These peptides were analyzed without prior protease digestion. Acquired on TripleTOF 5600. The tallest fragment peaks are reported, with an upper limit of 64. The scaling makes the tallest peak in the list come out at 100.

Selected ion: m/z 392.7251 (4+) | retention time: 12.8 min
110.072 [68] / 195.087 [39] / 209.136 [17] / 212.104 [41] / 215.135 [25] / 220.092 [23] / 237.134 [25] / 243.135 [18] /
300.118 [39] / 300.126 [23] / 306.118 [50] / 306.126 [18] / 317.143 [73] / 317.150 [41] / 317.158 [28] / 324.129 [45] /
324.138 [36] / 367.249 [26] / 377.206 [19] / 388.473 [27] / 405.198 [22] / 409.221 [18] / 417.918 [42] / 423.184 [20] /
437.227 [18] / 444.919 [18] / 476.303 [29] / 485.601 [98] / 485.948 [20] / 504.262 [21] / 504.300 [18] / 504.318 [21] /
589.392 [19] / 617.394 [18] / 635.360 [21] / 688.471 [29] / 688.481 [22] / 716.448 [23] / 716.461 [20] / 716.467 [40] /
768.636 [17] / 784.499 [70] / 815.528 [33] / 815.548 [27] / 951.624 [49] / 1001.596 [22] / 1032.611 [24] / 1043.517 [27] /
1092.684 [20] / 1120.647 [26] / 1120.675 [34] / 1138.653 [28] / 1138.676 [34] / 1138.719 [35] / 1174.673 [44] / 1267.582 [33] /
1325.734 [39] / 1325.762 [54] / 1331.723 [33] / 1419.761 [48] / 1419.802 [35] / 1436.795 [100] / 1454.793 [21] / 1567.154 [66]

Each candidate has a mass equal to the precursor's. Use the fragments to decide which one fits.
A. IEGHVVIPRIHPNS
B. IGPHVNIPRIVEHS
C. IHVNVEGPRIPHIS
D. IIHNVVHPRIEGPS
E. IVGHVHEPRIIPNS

A - IEGHVVIPRIHPNS.

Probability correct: 0.99
Assignments:
- imm. H, 110.072
- a2, 215.135
- y2, 220.092
- b2, 243.135
- y3-NH3, 300.118
- int. EGH-H2O, 306.118
- y3, 317.143
- int. EGH, 324.129
- int. IPR, 367.249
- parent-NH3(4+), 388.473
- a4, 409.221
- b11(3+), 417.918
- b4, 437.227
- y13(3+), 485.601
- int. PRIH, 504.300
- b6, 635.360
- b9, 1001.596
- y9, 1032.611
- y12, 1325.734
- b12-NH3, 1331.723
- y13-H2O, 1436.795
- y13, 1454.793